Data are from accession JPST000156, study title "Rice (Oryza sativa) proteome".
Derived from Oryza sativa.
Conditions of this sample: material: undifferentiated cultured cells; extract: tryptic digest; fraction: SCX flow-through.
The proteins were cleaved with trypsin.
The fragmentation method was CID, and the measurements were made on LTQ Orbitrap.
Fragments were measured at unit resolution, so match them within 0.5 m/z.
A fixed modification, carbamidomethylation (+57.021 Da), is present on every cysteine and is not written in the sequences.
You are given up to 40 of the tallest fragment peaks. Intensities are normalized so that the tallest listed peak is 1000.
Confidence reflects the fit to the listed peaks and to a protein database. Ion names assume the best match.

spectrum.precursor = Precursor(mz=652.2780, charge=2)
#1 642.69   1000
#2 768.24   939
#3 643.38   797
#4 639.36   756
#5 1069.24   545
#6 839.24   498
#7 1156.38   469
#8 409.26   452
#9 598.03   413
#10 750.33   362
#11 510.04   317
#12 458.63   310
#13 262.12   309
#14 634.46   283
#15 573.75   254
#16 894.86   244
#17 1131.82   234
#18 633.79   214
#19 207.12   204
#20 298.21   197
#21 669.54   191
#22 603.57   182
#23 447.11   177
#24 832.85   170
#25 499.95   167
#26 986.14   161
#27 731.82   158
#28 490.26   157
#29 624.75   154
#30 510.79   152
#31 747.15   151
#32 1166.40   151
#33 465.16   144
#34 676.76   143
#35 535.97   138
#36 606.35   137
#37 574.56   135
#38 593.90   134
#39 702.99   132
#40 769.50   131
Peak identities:
y6+	768.24
parent-H2O++	643.38
y5+	639.36
y9+	1069.24
y7+	839.24
y10+	1156.38
y3+	409.26
y4+	510.04
y2+	262.12
a2+	207.12
b4-H2O+	447.11
b4+	465.16
b5+	535.97
Possible peptides:
1) FSDDAEETFSR, near certain
Mods: none
Elemental formula: C55H78N14O23
Precursor error: +3.8 ppm
Cleavages seen: 8 of 10
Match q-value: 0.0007